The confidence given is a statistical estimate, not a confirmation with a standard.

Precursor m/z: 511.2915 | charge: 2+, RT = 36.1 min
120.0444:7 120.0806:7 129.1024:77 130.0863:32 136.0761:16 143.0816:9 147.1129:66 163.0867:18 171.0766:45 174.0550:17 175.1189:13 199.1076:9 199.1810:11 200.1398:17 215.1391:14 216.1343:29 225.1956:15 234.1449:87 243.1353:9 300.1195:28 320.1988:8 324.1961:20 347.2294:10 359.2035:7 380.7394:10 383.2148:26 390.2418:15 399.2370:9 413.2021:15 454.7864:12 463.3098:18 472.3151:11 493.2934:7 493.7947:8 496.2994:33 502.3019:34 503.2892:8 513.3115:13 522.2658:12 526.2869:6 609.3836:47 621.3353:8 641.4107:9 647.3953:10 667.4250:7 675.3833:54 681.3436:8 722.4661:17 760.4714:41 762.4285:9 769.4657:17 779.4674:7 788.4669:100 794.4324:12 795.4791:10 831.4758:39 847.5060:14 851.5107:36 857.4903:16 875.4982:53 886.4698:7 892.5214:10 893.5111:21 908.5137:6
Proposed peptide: (ac)-QEILLAHR
How sure: probable
Alternatives: -
Mass error: -3.1 ppm
Explained intensity: 20%
Bond coverage: 6 of 7
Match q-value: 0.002
Stretches of unproven order: A6-H7
Annotated peaks: {"y1 +R": 175.1189, "y3 +AH": 383.2148, "y4 +L": 496.2994, "y5 +L": 609.3836, "y6 +I": 722.4661, "y7 +E": 851.5107, "b1 +(ac)-Q": 171.0766, "b2 +E": 300.1195, "b3 +I": 413.2021, "b4 +L": 526.2869, "a1": 143.0816}

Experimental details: Experimental condition: run type: standard; material: synthetic tryptic peptide pool. Recorded with HCD fragmentation (instrument: Orbitrap Fusion ETD). Sample: chemically synthesised peptides.